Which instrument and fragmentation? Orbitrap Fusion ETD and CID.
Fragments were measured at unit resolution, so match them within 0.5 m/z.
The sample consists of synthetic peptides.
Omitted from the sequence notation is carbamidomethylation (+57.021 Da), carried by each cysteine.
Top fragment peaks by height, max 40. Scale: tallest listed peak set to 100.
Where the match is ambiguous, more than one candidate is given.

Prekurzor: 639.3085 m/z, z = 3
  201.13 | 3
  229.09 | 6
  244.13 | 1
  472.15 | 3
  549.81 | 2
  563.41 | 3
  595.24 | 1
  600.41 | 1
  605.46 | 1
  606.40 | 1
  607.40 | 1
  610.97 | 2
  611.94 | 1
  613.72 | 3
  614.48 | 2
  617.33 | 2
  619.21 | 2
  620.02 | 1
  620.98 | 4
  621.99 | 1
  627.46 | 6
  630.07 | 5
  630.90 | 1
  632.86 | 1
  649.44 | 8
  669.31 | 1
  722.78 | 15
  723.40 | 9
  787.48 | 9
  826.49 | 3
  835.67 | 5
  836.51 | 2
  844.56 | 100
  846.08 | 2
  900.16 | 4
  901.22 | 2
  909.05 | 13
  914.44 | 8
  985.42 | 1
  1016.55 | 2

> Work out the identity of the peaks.
985.42 [y8+], 549.81 [y9++ +L], 613.72 [y10++ +Q], 649.44 [y11++ +A], 722.78 [y12++ +F], 787.48 [y13++ +E], 844.56 [y14++ +N], 563.41 [y14+++], 909.05 [y15++ +E], 229.09 [b2+ +VE], 472.15 [b4+ +NE], 619.21 [b5+ +F], 914.44 [b8-NH3+], 201.13 [a2+]

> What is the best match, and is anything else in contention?
#1 VENEFAQLTLSDHEQR - 0.99